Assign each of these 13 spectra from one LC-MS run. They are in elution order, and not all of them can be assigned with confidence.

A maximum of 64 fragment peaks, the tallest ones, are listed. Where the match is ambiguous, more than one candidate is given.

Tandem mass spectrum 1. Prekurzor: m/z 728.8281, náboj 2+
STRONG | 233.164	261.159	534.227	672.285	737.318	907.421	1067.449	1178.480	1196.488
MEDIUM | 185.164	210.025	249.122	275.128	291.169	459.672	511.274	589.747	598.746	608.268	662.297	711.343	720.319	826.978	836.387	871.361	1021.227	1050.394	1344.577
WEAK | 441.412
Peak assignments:
291.169: y3 +GSK
737.318: y7
836.387: y8 +V
907.421: y9 +A
1067.449: y10 +C(cam)
534.227: y10^2
1196.488: y11 +E
598.746: y11^2
672.285: y12^2 +F
261.159: b2 +IF
871.361: b7
1178.480: y11-H2O
589.747: y11-H2O^2
233.164: a2
720.319: precursor-NH3^2
Peptide call: IFEC(cam)AVEHSAGSK + a sodium ion in place of a proton (+21.982 Da) (site open) (prob. 90%)

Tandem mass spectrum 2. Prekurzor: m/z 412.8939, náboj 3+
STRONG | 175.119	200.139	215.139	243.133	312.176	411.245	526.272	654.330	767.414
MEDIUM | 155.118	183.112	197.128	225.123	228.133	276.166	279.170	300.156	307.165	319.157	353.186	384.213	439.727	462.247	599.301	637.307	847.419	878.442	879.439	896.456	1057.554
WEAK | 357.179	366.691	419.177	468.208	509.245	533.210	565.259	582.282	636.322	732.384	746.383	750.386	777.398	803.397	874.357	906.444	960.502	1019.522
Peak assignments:
175.119: y1 +R
312.176: y2 +H
411.245: y3 +V
526.272: y4 +D
654.330: y5 +Q
767.414: y6 +L
384.213: y6^2
896.456: y7 +E
228.133: b2 +NI
509.245: y4-NH3
636.322: y5-H2O
637.307: y5-NH3
319.157: y5-NH3^2
750.386: y6-NH3
878.442: y7-H2O
439.727: y7-H2O^2
200.139: a2
215.139: IE-CO internal
225.123: IE-H2O internal
243.133: IE internal
357.179: LQD internal
879.439: y7-H2O iso1
Peptide call: NIIELQDVHR (prob. 99%)
Elemental formula: C53H89N17O17
Calculated mass: 1235.6622 Da
Explained intensity: 72%

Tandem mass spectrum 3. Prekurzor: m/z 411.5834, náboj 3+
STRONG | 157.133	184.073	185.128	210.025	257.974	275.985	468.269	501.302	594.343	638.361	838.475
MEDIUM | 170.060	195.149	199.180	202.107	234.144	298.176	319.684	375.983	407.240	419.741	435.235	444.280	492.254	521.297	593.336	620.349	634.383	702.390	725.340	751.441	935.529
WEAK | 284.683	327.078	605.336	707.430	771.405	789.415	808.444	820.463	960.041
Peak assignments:
234.144: y2 +SK
444.280: y4 +PL
501.302: y5 +G
638.361: y6 +H
319.684: y6^2
751.441: y7 +L
838.475: y8 +S
419.741: y8^2
935.529: y9 +P
468.269: y9^2
185.128: b2 +AL
620.349: y6-H2O
820.463: y8-H2O
157.133: a2
298.176: LPS internal
435.235: PSLH internal
492.254: PSLHG internal
Peptide call: ALLPSLHGPLSK (prob. 99%)
Elemental formula: C57H97N15O15
Calculated mass: 1231.7289 Da
Explained intensity: 56%

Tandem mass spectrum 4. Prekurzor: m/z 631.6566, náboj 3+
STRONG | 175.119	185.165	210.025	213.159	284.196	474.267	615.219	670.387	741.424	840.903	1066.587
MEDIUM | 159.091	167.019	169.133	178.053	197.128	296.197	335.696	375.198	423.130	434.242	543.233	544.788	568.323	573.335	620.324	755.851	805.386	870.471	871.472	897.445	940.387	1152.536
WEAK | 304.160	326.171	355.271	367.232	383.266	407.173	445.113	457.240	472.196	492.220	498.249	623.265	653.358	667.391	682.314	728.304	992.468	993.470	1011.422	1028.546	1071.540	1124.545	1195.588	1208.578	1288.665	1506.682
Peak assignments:
175.119: y1 +R
304.160: y2 +E
375.198: y3 +A
474.267: y4 +V
573.335: y5 +V
670.387: y6 +P
335.696: y6^2
741.424: y7 +A
870.471: y8 +E
1066.587: y10 +PV
682.314: y12^2 +C(cam)D(na)
755.851: y13^2 +F
805.386: y14^2 +V
840.903: y15^2 +A
897.445: y16^2 +L
213.159: b2 +VL
284.196: b3 +A
383.266: b4 +V
1152.536: b10
457.240: y4-NH3
653.358: y6-NH3
185.165: a2
355.271: a4
1124.545: a10
169.133: PV-CO internal
197.128: PV internal
296.197: PVV internal
326.171: PVE internal
367.232: APVV internal
407.173: VFC(cam) internal
445.113: FC(cam)D(na) internal
871.472: y8 iso1
Peptide call: VLAVFC(cam)DPVEAPVVAER with a sodium ion in place of a proton (+21.982 Da); the site is not settled (prob. 90%)

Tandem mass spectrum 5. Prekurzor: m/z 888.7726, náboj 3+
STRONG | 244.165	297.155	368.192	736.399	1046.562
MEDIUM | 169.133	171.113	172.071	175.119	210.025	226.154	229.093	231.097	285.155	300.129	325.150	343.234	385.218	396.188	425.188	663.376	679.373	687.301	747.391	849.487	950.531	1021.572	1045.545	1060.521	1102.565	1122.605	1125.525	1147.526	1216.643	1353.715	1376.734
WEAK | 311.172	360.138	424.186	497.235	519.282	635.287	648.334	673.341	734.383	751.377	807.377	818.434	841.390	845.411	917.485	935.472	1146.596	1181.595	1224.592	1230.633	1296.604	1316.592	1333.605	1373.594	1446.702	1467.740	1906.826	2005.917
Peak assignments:
175.119: y1 +R
519.282: y5
648.334: y6 +E
747.391: y7 +V
818.434: y8 +A
1045.545: y10 +NL
171.113: b2 +LG
285.155: b3 +N
325.150: b4-NH3
Peptide call: LGNGETTILEMDVDENLAVEASVSR as its M+2 isotope (prob. 75%); alternatively none of these (prob. 25%)

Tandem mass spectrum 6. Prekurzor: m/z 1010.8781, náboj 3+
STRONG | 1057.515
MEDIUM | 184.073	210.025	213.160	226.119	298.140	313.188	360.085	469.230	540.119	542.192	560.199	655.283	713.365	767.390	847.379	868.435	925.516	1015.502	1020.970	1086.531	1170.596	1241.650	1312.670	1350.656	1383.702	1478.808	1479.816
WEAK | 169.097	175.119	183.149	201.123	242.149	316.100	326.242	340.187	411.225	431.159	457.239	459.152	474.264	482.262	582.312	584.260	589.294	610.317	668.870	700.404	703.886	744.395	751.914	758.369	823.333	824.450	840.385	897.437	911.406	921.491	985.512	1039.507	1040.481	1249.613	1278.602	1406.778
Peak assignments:
474.264: y4
589.294: y5 +D
847.379: y7 +EE
1057.515: y9 +PI
1170.596: y10 +L
1241.650: y11 +A
1312.670: y12 +A
1383.702: y13 +A
213.160: b2 +LV
326.242: b3 +L
700.404: b6 +MKD
925.516: b8 +PQ
1406.778: b13
703.886: b13^2
824.450: b15^2 +QL
201.123: y2-NH3
457.239: y4-NH3
1039.507: y9-H2O
1040.481: y9-NH3
169.097: PA internal
226.119: PQ internal
242.149: QL internal
298.140: PAE internal
313.188: LAQ internal
340.187: PIE internal
411.225: PAEL internal
469.230: PIEE internal
482.262: PAELA internal
610.317: PAELAQ internal
Peptide call: LVLMKDPQPAELAQLAAALPIEEDQQAK (prob. 90%)
Elemental formula: C134H224N34O43S
Calculated mass: 3029.6107 Da
Explained intensity: 51%

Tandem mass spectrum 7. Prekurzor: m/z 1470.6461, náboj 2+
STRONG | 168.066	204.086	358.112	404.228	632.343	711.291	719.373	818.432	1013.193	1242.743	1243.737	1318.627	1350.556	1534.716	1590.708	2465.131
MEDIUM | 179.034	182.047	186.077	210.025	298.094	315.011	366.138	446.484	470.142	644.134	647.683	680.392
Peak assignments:
404.228: y3 +WAK
632.343: y5 +LD
719.373: y6 +S
818.432: y7 +V
1590.708: y14
298.094: b2 +C(cam)H
470.142: b4 +GD
711.291: b6 +QL
Peptide call: C(cam)HGDQLFFMNVGPC(cam)DEDVVSLDWAK as its M+1 isotope (prob. 65%); alternatively C(cam)HGDQLFFMN(deam)VGPC(cam)DEDVVSLDWAK (prob. 25%)
The extra dalton could be deamidation or an isotope peak.

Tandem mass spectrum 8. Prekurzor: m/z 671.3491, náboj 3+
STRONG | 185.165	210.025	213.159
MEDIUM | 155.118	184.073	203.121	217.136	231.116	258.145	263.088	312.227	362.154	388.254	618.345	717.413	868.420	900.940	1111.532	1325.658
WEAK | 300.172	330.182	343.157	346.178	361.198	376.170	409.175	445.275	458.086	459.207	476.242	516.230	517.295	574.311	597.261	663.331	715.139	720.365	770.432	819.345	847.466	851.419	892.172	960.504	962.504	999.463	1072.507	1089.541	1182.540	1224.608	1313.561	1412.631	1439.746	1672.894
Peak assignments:
388.254: y3 +LQK
517.295: y4 +E
618.345: y5 +T
717.413: y6 +V
960.504: y8 +NE
1111.532: y9 +E(na)
1224.608: y10 +L
1325.658: y11 +T
663.331: y11^2
213.159: b2 +IV
312.227: b3 +V
574.311: b5 +MM
258.145: y2-NH3
770.432: b7-H2O
185.165: a2
203.121: VM-CO internal
231.116: VM internal
263.088: MM internal
330.182: VVM internal
346.178: MIT internal
362.154: VMM internal
376.170: MMI internal
459.207: EVTE internal
Peptide call: IVVMMITLENEVTELQK, carrying a sodium ion in place of a proton (+21.982 Da) at an undetermined site (prob. 90%)

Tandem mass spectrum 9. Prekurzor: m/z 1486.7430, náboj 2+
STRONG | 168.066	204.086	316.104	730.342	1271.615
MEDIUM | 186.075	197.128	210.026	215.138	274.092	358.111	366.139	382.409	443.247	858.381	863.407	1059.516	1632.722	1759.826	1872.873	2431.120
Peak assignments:
730.342: y6
1271.615: y11
1759.826: y15
1872.873: y16 +L
215.138: b2 +IT
443.247: b4 +LD
197.128: b2-H2O
Peptide call: ITLDVPMVETLKDNMPELAMPTMPER as its M+1 isotope (prob. 55%); alternatively none of these (prob. 45%)

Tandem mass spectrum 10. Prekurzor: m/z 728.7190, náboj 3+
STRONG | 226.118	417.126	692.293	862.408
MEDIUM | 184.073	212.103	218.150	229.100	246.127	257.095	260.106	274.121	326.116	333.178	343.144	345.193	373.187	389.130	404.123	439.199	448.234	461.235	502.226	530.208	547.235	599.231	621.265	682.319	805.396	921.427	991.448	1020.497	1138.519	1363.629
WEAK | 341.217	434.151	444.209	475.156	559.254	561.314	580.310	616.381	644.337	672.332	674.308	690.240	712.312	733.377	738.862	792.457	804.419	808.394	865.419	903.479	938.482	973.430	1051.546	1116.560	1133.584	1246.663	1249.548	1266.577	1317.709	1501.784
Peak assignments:
448.234: y4
561.314: y5 +L
921.427: y8 +NDM
1020.497: y9 +V
1133.584: y10 +L
1246.663: y11 +L
1317.709: y12 +A
1501.784: y14 +PS
260.106: b3 +AMG
373.187: b4 +L
938.482: b10
1051.546: b11 +L
1116.560: y10-NH3
345.193: a4
Peptide call: AMGLVPNPSALLVNDMLAMAR (prob. 90%)
Elemental formula: C94H162N26O27S3
Calculated mass: 2183.1265 Da
Explained intensity: 14%

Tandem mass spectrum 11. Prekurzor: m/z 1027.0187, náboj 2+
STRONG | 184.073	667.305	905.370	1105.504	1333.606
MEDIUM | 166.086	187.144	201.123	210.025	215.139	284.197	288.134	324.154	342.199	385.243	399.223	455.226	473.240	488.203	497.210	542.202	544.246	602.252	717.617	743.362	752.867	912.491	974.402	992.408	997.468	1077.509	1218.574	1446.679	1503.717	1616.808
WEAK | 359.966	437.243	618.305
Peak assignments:
166.086: y1 +F
324.154: y3 +TG
437.243: y4 +L
602.252: b5
905.370: b8 +ATM
992.408: b9 +S
1105.504: b10 +I
1218.574: b11 +L
1333.606: b12 +D
667.305: b12^2
1446.679: b13 +I
1503.717: b14 +G
1616.808: b15 +L
184.073: b2-H2O
974.402: b9-H2O
488.203: b9-NH3^2
544.246: b10-H2O^2
743.362: b14-H2O^2
187.144: LT-CO internal
201.123: SI internal
215.139: LT internal
284.197: IGL internal
342.199: ILD internal
385.243: GLLT internal
399.223: LDIG internal
Peptide call: NSERDATMSILDIGLLTGF (prob. 99%)
Elemental formula: C88H145N23O31S
Calculated mass: 2052.0198 Da
Explained intensity: 78%

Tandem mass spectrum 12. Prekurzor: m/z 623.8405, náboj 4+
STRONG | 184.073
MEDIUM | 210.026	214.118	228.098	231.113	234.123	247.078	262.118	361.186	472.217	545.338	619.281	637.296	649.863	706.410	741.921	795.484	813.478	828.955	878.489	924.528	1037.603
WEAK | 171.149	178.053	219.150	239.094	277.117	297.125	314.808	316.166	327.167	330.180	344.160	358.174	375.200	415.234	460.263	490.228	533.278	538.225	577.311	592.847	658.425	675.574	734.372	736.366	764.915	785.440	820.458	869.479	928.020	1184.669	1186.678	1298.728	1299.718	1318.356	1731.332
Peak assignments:
545.338: y4
658.425: y5 +L
795.484: y6 +H
924.528: y7 +E
1037.603: y8 +I
1184.669: y9 +F
592.847: y9^2
1298.728: y10 +N
649.863: y10^2
706.410: y11^2 +L
741.921: y12^2 +A
785.440: y13^2 +S
828.955: y14^2 +S
878.489: y15^2 +V
928.020: y16^2 +V
277.117: b2 +EF
490.228: b4 +VN
637.296: b5 +F
736.366: b6 +V
869.479: y15-H2O^2
358.174: b3-H2O
472.217: b4-H2O
619.281: b5-H2O
214.118: VN internal
234.123: NF-CO internal
262.118: NF internal
361.186: FVN internal
375.200: LNF internal
Peptide call: EFVNFVVSSALNFIEHLREIK as its M+1 isotope (prob. 99%)
Elemental formula: C116H179N29O32
Calculated mass: 2490.3271 Da
Explained intensity: 58%

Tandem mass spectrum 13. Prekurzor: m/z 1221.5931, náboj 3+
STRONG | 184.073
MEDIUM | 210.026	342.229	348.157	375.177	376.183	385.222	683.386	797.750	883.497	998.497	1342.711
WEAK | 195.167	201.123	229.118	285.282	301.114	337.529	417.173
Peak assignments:
385.222: y3 +HTK
683.386: y6 +NAI
883.497: y8 +SI
1342.711: y12
229.118: b2 +DL
376.183: b3 +F
201.123: a2
348.157: FAE internal
Peptide call: DLFAEMSIEQLN(deam)ADIQSWIDSMIQSINAIHTK (prob. 35%); alternatively DLFAEMSIEQLNADIQ(deam)SWIDSMIQSINAIHTK (prob. 10%); alternatively DLFAEMSIEQ(deam)LNADIQSWIDSMIQSINAIHTK (prob. 10%); alternatively DLFAEMSIEQLNADIQSWIDSMIQSINAIHTK as its M+1 isotope (prob. 5%); alternatively none of these (prob. 40%)
The extra dalton could be deamidation or an isotope peak.

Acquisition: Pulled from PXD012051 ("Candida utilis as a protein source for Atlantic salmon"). The sample is from Salmo salar. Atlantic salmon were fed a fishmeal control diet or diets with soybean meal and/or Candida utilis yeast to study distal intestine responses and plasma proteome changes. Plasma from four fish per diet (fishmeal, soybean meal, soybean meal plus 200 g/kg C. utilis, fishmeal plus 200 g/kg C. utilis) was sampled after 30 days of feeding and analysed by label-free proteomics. Experimental condition: material: blood plasma. The proteins were cleaved with trypsin. Instrument used: Q Exactive.